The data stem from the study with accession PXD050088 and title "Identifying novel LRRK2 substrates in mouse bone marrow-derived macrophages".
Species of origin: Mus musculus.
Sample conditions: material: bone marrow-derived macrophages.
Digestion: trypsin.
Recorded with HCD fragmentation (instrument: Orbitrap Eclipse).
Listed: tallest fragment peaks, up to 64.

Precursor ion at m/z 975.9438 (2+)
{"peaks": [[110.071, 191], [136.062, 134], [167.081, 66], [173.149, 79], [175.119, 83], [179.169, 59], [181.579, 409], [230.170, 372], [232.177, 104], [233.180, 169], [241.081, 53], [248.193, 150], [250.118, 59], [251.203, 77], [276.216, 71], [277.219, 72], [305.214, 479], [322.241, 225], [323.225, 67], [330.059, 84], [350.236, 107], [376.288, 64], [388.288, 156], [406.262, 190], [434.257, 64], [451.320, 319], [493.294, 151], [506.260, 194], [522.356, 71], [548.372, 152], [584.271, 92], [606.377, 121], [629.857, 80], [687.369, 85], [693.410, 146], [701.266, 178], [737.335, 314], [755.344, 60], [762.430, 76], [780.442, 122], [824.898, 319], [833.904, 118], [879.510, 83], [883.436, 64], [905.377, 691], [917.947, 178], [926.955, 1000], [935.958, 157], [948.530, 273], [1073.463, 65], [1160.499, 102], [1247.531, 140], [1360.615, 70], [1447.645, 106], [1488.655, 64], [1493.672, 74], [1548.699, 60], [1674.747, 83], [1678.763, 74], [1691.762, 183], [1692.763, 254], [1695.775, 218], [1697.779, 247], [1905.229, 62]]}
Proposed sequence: (tmtpro)-TSLSSVS(ph)PGRDC(cam)DVS (confident, 99%)
PTMs: a TMTpro tag on the N-terminus, phosphorylation on S7 and carbamidomethylation on C12 | Chemical formula: C69[13C]7H129N20[15N]2O33PS | Calculated monoisotopic mass: 1949.8726 Da | Mass error: +0.2 ppm | Source protein: E3 ubiquitin-protein ligase Topors (Topors, Q80Z37) | Position in protein: 1019-1033 | Observed mass: 1949.873 Da | Residues the ladder does not order: P8-S15
Ion assignments: whole tag at 305.214, b_1 at 406.262, b_2 at 493.294, b_3 at 606.377, b_10-H3PO4^2+ at 629.857, b_11-H3PO4^2+ at 687.369, b_4 at 693.410, internal-PGRDC(cam)D at 701.266, b_5-H2O at 762.430, b_5 at 780.442, b_13-H3PO4^2+ at 824.898, b_6 at 879.510, y_8 at 905.377, parent-H3PO4^2+ at 926.955, b_7-H3PO4 at 948.530, y_10-H3PO4 at 1073.463, y_11-H3PO4 at 1160.499, y_12-H3PO4 at 1247.531, y_13-H3PO4 at 1360.615, y_14-H3PO4 at 1447.645